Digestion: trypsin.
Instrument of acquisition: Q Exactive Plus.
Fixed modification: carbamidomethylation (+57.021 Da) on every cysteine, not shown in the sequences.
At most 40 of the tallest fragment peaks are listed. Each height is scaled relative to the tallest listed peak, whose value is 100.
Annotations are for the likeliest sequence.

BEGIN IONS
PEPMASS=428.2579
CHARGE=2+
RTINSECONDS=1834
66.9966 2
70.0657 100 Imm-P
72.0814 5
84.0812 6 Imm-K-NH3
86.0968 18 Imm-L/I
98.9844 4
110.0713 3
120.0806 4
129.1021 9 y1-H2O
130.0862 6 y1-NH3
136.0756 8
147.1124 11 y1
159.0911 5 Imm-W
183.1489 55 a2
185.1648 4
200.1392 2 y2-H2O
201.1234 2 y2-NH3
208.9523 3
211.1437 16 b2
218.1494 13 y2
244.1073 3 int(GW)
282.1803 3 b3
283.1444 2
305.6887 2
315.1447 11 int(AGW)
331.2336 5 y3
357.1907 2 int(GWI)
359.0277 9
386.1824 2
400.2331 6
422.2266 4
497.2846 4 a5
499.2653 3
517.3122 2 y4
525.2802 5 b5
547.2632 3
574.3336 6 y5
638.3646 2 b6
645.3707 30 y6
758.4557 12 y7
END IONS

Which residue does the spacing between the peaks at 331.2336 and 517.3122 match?
Difference 186.0786, in line with tryptophan (W) (residue mass 186.0793).

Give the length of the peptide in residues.
The peptide is 8 residues long.

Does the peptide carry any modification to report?
Negative.

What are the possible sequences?
- PLAGWIAK, 0.99

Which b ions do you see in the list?
b2, b3, b5 and b6.

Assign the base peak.
m/z 70.0657 is due to Imm-P, that is, the immonium ion of proline.

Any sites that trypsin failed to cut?
None.